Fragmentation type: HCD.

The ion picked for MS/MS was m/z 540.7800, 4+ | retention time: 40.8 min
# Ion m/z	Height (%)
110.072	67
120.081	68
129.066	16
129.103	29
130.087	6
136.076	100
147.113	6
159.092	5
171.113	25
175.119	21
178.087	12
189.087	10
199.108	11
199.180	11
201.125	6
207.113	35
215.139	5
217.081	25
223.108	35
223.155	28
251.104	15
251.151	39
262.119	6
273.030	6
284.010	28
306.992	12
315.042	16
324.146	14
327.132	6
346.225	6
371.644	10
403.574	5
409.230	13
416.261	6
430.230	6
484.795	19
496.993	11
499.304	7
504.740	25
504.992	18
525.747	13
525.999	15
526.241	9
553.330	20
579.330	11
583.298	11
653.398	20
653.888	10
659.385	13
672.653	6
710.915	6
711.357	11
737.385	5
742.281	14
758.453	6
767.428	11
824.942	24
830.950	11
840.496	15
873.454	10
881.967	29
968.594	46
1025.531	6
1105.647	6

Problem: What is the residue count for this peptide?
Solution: Number of residues: 18.

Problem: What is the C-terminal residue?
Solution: Residue: lysine (K).

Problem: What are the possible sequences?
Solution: YSFNDNNSIHPLVEVQRK
Match probability: 0.99

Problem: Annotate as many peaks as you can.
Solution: 147.113 is y1; 659.385 is y5; 758.453 is y6; 968.594 is y8; 484.795 is y8++; 1105.647 is y9; 553.330 is y9++; 767.428 is y13++; 824.942 is y14++; 881.967 is y15++; 251.104 is b2; 129.103 is y1-H2O; 130.087 is y1-NH3; 873.454 is y15-NH3++; 223.108 is a2; 201.125 is SI internal; 223.155 is IH-CO internal; 251.151 is IH internal; 262.119 is FN internal; 110.072 is immonium H; 120.081 is immonium F; 136.076 is immonium Y

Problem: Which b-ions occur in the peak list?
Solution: b2.

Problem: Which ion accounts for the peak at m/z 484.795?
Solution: The signal at m/z 484.795 corresponds to y8++, namely the last 8 residues (PLVEVQRK), charge 2+.